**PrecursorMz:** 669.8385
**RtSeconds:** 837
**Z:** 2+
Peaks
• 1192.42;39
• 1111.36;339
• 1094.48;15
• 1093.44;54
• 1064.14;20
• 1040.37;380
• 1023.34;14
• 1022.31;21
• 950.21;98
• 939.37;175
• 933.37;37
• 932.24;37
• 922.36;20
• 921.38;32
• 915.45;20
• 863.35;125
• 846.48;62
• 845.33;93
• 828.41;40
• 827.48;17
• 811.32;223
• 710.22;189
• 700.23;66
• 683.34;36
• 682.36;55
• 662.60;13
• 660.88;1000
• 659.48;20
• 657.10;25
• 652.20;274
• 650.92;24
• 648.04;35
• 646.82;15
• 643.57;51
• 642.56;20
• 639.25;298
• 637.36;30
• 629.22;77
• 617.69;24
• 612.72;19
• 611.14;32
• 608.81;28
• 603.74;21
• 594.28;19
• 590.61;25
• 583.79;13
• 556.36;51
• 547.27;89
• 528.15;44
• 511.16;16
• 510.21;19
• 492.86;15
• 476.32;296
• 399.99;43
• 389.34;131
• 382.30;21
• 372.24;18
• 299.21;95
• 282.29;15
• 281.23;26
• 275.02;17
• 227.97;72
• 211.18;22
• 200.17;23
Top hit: NLATQTAYSNQK
Posterior probability: 0.99
Other contenders: -
Modified residues: none
Precursor error: +3.7 ppm
Share of listed intensity explained: 79%
Cleavages seen: 10 of 11
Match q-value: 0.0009
From protein: DNA-entry nuclease (endA, F9URZ6)
Position in protein: 181-192
Peak labels: y2 at 275.02, y4 at 476.32, y5 at 639.25, y6 at 710.22, y7 at 811.32, y8 at 939.37, y9 at 1040.37, y10 at 1111.36, y10++ at 556.36, b2 at 227.97, b3 at 299.21, b4 at 399.99, b5 at 528.15, b6 at 629.22, b7 at 700.23, b8 at 863.35, b9 at 950.21, b11 at 1192.42, y8-H2O at 921.38, y9-H2O at 1022.31, y10-H2O at 1093.44, y10-H2O++ at 547.27, y11-H2O++ at 603.74, b5-H2O at 510.21, b6-H2O at 611.14, b7-H2O at 682.36, b8-H2O at 845.33, b9-NH3 at 933.37, a2 at 200.17, parent-H2O++ at 660.88, b8-H2O isotope at 846.48

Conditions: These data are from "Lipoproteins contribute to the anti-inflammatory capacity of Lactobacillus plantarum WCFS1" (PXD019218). The biological source of the sample is Lactiplantibacillus plantarum WCFS1. Lactobacillus plantarum WCFS1 wild type and its lgt (prolipoprotein diacylglyceryl transferase) deletion mutant were compared by proteomics of culture supernatant proteins. The aim was to see how loss of lipoprotein acylation changes the secreted proteins, including release of lipoproteins. Sample details: strain: WCFS1; material: culture supernatant proteins; medium: chemically defined medium; extract: TCA precipitation, SDS-PAGE gel slices; genotype: lgt deletion mutant; fraction: gel slice 5. The enzyme used for digestion was trypsin. Instrument used: LTQ Orbitrap. Fragmentation used: CID. Fragment masses are of low resolution, good to about 0.5 m/z.